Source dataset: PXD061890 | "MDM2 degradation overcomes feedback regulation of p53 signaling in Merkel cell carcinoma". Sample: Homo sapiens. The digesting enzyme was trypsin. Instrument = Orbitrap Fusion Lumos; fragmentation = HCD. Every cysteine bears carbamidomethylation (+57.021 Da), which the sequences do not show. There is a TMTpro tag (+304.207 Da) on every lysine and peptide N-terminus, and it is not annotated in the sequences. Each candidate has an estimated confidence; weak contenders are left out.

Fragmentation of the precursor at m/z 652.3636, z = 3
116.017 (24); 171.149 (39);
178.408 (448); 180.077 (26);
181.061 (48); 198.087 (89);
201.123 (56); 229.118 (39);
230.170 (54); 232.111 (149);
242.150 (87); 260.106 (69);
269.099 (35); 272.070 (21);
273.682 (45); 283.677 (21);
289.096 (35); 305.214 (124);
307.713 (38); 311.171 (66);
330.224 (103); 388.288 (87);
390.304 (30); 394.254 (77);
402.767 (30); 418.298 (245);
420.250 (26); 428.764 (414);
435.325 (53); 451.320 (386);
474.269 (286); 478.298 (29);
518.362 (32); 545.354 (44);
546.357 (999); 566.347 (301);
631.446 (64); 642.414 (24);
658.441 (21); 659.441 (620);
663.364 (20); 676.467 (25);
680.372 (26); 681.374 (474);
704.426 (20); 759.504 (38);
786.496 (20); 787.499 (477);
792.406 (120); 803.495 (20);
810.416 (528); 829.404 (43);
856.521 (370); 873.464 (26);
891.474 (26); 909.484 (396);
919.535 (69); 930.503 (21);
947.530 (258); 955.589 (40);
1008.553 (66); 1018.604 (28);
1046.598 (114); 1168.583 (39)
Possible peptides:
1. LQIQCVVEDDK | 99%
Chemical formula: C72[13C]14H145N17[15N]4O27S; Calculated monoisotopic mass: 1954.0691 Da; Error: -0.0 ppm; Observed mass: 1954.069 Da; Residues whose order the peaks leave open: none
What each peak is:
y1	451.32
y2	566.35
y2++	283.68
y3	681.37
y4	810.42
y5	909.48
y6	1008.55
y7	1168.58
b1	418.30
b2	546.36
b3	659.44
b4	787.50
b5	947.53
b6	1046.60
y3-H2O	663.36
y4-H2O	792.41
y5-H2O	891.47
b3-NH3	642.41
b5-NH3	930.50
a1	390.30
a2	518.36
a3	631.45
a4	759.50
a5	919.54
a6	1018.60
internal VE-CO	201.12
internal VE	229.12
internal CV-CO	232.11
internal QI	242.15
internal CV	260.11
internal QC	289.10
whole tag	305.21